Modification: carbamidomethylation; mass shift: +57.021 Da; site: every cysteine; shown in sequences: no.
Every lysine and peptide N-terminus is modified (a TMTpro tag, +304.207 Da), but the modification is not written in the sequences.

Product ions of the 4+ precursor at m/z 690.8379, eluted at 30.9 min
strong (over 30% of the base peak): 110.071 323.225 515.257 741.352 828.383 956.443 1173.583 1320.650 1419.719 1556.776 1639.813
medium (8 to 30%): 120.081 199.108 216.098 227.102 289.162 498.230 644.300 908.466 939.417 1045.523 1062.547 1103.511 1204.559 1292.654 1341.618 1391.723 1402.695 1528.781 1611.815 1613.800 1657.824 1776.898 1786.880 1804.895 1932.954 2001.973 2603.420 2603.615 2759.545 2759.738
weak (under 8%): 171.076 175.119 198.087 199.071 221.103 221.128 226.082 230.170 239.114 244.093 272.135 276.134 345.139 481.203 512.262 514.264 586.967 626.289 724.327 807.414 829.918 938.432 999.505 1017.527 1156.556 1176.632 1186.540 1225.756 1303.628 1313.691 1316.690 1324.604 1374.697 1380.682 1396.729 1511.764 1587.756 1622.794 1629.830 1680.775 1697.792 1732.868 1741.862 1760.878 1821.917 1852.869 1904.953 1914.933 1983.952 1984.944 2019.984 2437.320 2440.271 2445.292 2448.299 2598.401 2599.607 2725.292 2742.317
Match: NETSATHQFVHTFQSPEPENR (secure)
Modifications: only the fixed ones | Formula: C113[13C]7H179N33[15N]2O40 | Theoretical neutral mass: 2759.3224 Da | Error: +0.0 ppm | Matched intensity: 79% | Backbone bonds with an ion: 15 of 20 | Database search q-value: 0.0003 | Organism: Rattus norvegicus | Precursor neutral mass: 2759.322 Da
Peak assignments: 175.12 y1 +R, 289.16 y2 +N, 515.26 y4 +PE, 644.30 y5 +E, 741.35 y6 +P, 828.38 y7 +S, 956.44 y8 +Q, 1103.51 y9 +F, 1204.56 y10 +T, 1341.62 y11 +H, 1587.76 y13 +FV, 1852.87 y15 +HQ, 807.41 b5, 908.47 b6 +T, 1045.52 b7 +H, 1173.58 b8 +Q, 1320.65 b9 +F, 1419.72 b10 +V, 1556.78 b11 +H, 1657.82 b12 +T, 1804.90 b13 +F, 1932.95 b14 +Q, 2019.98 b15 +S, 272.14 y2-NH3, 498.23 y4-NH3, 626.29 y5-H2O, 724.33 y6-NH3, 938.43 y8-H2O, 939.42 y8-NH3, 1186.54 y10-H2O, 1697.79 y14-H2O, 514.26 b7-H2O++, 1156.56 b8-NH3, 1303.63 b9-NH3, 1402.70 b10-NH3, 1639.81 b12-H2O, 1786.88 b13-H2O, 1914.93 b14-H2O, 2001.97 b15-H2O, 1017.53 a7, 1292.65 a9, 1391.72 a10, 1528.78 a11, 1629.83 a12, 1776.90 a13, 1904.95 a14, 198.09 internal QS-H2O, 199.11 internal PE-CO, 216.10 internal QS, 221.10 internal TH-H2O, 226.08 internal EN-H2O, 227.10 internal PE, 239.11 internal TH, 244.09 internal EN, 276.13 internal QF, 512.26 internal HQFV, 110.07 Imm-H, 120.08 Imm-F

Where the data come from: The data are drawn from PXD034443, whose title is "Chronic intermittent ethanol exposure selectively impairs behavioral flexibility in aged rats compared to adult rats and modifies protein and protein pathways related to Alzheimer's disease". The sample was obtained from Rattus norvegicus. Sample details: material: hippocampus; time: young adult (8 weeks old at start); tmt mix: ethanol gavage and water gavage rats; fraction: 18. Digestion was done with trypsin. Data acquired on Q Exactive HF.